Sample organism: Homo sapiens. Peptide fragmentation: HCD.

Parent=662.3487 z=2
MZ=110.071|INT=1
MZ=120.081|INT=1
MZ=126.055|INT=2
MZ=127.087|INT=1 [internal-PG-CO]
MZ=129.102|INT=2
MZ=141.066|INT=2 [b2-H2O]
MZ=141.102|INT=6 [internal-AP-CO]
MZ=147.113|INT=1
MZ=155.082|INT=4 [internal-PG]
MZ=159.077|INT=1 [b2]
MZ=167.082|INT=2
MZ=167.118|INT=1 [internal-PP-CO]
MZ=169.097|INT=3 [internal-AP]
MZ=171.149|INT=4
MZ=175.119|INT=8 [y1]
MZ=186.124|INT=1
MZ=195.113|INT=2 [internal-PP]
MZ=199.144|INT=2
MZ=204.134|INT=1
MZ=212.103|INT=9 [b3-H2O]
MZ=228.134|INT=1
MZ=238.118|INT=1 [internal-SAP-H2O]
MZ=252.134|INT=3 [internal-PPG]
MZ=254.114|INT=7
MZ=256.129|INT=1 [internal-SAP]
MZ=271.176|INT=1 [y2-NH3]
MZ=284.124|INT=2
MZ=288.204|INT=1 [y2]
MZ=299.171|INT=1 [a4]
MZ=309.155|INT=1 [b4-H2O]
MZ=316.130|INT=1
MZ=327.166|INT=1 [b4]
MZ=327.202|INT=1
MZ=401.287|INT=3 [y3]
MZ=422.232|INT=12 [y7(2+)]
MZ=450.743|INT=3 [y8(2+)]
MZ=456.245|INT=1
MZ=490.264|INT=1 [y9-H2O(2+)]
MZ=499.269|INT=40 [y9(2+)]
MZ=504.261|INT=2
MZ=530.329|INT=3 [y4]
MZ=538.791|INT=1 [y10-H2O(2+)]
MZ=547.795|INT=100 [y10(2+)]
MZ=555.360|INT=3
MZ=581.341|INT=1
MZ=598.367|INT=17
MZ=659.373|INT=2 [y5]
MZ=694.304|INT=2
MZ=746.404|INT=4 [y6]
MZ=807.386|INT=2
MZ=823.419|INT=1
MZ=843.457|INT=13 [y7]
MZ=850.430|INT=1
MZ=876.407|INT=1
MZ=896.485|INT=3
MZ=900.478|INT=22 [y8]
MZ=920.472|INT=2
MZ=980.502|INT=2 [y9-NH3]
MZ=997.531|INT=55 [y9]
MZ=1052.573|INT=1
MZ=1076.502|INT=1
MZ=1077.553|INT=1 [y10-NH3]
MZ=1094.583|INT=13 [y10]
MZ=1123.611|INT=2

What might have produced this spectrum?
ASAPPGPSEELLR
Estimated probability: 99%

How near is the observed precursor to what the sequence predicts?
That is an error of -0.1 ppm, since the calculated m/z is 662.3488.

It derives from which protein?
EMILIN-1 (EMILIN1, Q9Y6C2), residues 280 to 292.

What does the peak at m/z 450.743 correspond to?
For m/z 450.743, the assignment is y8(2+): the last 8 residues (GPSEELLR), charge 2+.